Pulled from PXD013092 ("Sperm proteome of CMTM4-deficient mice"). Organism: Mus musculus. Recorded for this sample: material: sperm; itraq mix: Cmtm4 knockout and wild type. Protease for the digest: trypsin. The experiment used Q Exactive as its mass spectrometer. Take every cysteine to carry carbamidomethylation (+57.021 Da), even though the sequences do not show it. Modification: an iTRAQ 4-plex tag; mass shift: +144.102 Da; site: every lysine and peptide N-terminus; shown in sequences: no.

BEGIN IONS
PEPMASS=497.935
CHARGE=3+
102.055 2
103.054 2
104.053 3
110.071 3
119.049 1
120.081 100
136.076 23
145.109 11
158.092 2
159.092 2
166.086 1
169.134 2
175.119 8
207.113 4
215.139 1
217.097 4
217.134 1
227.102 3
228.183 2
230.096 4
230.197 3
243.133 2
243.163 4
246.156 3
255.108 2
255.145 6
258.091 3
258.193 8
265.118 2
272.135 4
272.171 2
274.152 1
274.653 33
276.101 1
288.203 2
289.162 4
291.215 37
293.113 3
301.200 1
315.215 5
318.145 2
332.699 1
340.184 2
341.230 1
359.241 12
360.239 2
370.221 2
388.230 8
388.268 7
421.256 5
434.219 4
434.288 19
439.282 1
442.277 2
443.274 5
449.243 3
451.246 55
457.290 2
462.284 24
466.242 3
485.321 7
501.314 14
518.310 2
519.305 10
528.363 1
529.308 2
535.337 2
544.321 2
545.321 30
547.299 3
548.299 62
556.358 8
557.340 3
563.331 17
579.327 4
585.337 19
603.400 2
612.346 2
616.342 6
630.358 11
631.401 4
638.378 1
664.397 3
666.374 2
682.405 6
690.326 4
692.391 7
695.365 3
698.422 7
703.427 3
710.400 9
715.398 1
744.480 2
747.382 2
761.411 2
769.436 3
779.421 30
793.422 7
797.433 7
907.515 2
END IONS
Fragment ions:
mz,ion
291.215,y1 +K
451.246,y2 +C
548.299,y3 +P
274.653,y3^2
695.365,y4 +F
258.193,b1 +L
315.215,b2 +G
462.284,b3 +F
563.331,b4 +T
710.400,b5 +F
797.433,b6 +S
434.219,y2-17
545.321,b4-18
692.391,b5-18
779.421,b6-18
230.197,a1
434.288,a3
535.337,a4
682.405,a5
769.436,a6
230.096,internal-PC-28
258.091,internal-PC
120.081,imm(F)
145.109,tag ion
Match: LGFTFSFPCK, probability 0.99
Modifications: only the fixed ones
Formula: C66[13C]6H106N14[15N]2O16S
Intensity explained: 62%
Bonds covered: 9 of 9
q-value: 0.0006
Measured neutral mass: 1490.783 Da
Peptide ends: one end was not made by the enzyme
Residues whose order the peaks leave open: none